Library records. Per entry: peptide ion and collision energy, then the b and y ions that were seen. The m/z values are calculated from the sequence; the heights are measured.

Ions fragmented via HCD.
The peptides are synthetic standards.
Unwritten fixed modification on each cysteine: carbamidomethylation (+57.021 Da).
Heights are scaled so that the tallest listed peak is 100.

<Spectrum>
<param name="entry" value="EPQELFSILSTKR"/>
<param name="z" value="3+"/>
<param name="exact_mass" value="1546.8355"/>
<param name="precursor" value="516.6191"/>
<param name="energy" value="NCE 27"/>
<peak_mz>175.119 246.150 302.692 355.161 359.235 402.751 404.262 476.285 491.294 532.827 597.348 604.378 661.377 709.904 717.462 744.356 804.494 831.388 951.562 1064.646</peak_mz>
<rel_int>4.0 6.0 10.0 1.0 7.0 39.0 4.0 100.0 32.0 63.0 62.0 34.0 31.0 1.0 8.0 2.0 16.0 2.0 6.0 2.0</rel_int>
<ion>"y1" "y4^2" "y5^2" "b3" "y6^2" "y7^2" "y3" "y8^2" "y4" "y9^2" "y10^2" "y5" "y11^2" "y12^2" "y6" "b6" "y7" "b7" "y8" "y9"</ion>
</Spectrum>

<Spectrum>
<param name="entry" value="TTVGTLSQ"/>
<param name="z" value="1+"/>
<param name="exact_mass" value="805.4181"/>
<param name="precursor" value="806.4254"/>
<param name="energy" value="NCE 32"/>
<peak_mz>147.076 203.103 234.108 302.171 347.193 359.193 460.240 573.324 604.330</peak_mz>
<rel_int>32.0 19.0 100.0 14.0 22.0 41.0 17.0 14.0 14.0</rel_int>
<ion>"y1" "b2" "y2" "b3" "y3" "b4" "b5" "b6" "y6"</ion>
</Spectrum>

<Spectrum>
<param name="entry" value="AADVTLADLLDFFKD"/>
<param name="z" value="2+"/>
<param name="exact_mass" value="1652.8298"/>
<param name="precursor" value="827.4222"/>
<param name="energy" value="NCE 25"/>
<peak_mz>143.081 258.108 262.140 357.177 409.208 458.225 556.277 571.309 642.346 671.304 757.373 784.388 870.457 897.472 983.541 1012.499 1083.536 1098.568 1196.620 1245.636 1297.667 1396.736 1511.763</peak_mz>
<rel_int>12.0 82.0 41.0 24.0 21.0 35.0 21.0 23.0 13.0 39.0 10.0 19.0 14.0 17.0 5.0 51.0 100.0 4.0 52.0 4.0 83.0 5.0 4.0</rel_int>
<ion>"b2" "b3" "y2" "b4" "y3" "b5" "y4" "b6" "b7" "y5" "b8" "y6" "b9" "y7" "b10" "y8" "y9" "b11" "y10" "b12" "y11" "y12" "y13"</ion>
</Spectrum>

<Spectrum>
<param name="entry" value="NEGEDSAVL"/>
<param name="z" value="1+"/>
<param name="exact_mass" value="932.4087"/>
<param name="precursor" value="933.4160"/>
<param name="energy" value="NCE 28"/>
<peak_mz>244.093 301.114 430.157 545.184 632.216 703.253 802.321</peak_mz>
<rel_int>76.9 23.1 36.9 63.1 46.1 100.0 83.1</rel_int>
<ion>"b2" "b3" "b4" "b5" "b6" "b7" "b8"</ion>
</Spectrum>